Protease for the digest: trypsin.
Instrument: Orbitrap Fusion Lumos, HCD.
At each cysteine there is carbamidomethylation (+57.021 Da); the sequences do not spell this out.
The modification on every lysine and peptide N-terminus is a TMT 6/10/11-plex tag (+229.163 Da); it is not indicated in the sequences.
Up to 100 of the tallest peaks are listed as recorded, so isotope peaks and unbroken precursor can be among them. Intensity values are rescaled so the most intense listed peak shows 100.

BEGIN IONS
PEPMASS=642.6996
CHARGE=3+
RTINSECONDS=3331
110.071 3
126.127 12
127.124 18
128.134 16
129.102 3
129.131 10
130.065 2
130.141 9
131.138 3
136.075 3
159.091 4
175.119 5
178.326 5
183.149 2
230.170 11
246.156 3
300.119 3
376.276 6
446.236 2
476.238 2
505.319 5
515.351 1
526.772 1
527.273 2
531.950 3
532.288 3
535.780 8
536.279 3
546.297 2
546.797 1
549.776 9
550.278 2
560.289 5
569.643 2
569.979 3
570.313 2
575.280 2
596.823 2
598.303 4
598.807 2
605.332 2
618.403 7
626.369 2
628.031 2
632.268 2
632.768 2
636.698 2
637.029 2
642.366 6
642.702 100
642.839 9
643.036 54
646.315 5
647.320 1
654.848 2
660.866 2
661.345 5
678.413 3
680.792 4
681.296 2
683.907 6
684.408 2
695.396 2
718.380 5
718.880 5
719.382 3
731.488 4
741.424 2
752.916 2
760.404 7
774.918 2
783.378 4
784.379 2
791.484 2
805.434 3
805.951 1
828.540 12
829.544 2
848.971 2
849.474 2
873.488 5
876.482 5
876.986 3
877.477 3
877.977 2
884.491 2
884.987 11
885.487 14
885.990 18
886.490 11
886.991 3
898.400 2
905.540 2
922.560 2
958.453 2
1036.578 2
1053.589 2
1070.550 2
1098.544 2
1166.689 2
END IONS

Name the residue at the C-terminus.
Arginine (R).

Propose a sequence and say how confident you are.
SQDTVLMNLYKR
P(correct): 99%

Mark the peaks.
tag reporter	126.13
tag reporter	127.12
tag reporter	128.13
tag reporter	129.13
tag reporter	130.14
tag reporter	131.14
immonium Y	136.08
y_1	175.12
whole tag	230.17
y_2-NH3	515.35
b_3	560.29
precursor-H2O^3+	636.70
precursor-H2O^3+ M+1	637.03
precursor^3+	642.70
precursor^3+ M+1	643.04
b_4	661.35
y_3-NH3	678.41
y_9^2+	683.91
y_9^2+ M+1	684.41
y_10^2+	741.42
b_5	760.40
y_4-NH3	791.48
y_11^2+	805.43
b_6	873.49
b_11^2+	876.48
b_11^2+ M+1	876.99
y_5-NH3	905.54
y_5	922.56
y_6-NH3	1036.58
y_6	1053.59
y_7	1166.69

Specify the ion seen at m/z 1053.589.
m/z 1053.589 is assigned as y_6, that is, the last 6 residues (MNLYKR), charge 1+.

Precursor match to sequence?
By calculation the m/z is 642.7009, which means an error of -2.1 ppm.

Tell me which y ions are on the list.
y1, y5, y6, y7, y9, y10 and y11.

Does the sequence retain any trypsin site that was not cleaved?
Cleavage was missed after K11, for a total of 1.